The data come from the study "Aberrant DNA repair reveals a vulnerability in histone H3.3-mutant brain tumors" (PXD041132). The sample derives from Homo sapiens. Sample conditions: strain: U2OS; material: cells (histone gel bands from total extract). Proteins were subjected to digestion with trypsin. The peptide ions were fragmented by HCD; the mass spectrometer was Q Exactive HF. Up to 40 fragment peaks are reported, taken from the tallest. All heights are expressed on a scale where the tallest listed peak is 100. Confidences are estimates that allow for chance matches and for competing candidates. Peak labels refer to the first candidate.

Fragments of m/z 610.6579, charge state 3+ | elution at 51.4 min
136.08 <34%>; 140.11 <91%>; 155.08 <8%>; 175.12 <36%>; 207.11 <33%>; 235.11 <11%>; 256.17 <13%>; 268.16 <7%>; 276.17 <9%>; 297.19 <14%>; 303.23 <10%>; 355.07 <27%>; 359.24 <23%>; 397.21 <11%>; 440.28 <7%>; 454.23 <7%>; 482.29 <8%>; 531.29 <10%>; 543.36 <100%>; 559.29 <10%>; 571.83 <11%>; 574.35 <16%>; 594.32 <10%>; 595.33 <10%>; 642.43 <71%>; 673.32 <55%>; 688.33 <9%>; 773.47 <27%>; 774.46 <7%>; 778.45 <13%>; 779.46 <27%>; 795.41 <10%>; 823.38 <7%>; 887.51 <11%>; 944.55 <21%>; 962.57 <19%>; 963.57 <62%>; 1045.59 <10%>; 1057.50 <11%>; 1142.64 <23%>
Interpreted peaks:
175.12 → y1
359.24 → y2
543.36 → y3
642.43 → y4
773.47 → y5
887.51 → y6
944.55 → y7
1045.59 → y8
1142.64 → y9
571.83 → y9++
235.11 → b2
559.29 → b6
688.33 → b7
1057.50 → b11
207.11 → a2
531.29 → a6
155.08 → int(GP)
136.08 → immonium Y
Peptide candidates: {"AYGPGIEPTGNMVK[Propionyl]K[Propionyl]R": "strong"}
Mods: propionylation on K14 and propionylation on K15
Elemental formula: C81H132N22O24S
Backbone bonds with an ion: 11 of 15
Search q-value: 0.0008
Source protein: Filamin-A (FLNA, P21333)
Residues: 286-301
Taxon: Homo sapiens
Neutral mass: 1828.952 Da
Order not fixed by the main ion series: A1-Y2, G3-I6